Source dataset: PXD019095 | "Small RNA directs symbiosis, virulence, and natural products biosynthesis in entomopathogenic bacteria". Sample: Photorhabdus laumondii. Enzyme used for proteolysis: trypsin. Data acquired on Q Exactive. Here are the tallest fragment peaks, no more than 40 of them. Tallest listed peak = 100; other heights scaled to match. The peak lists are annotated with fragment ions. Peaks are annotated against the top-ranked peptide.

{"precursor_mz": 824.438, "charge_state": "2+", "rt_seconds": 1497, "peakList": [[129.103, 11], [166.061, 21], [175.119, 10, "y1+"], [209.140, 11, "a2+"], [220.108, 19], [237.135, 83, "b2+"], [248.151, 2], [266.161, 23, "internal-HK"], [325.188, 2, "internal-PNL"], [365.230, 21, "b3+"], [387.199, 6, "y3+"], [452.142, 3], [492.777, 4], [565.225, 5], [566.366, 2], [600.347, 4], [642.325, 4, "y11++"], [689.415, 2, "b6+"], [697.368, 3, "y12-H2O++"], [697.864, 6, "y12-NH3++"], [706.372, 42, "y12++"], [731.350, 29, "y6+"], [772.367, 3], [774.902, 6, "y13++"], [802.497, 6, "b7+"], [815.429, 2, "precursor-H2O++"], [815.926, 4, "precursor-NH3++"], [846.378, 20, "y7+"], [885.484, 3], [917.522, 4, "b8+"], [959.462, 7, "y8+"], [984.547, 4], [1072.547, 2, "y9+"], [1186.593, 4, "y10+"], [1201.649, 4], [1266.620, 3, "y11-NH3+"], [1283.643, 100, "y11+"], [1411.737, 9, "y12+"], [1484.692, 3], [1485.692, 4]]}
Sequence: VHKPNLIN(+0.98)C(+57.02)LAPDR (99%)
Elemental formula: C71H118N22O21S | Explained intensity: 82% | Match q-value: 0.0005 | Source protein: Outer membrane protein A (ompA, A0A6L9JDQ2) | Position in protein: 333-346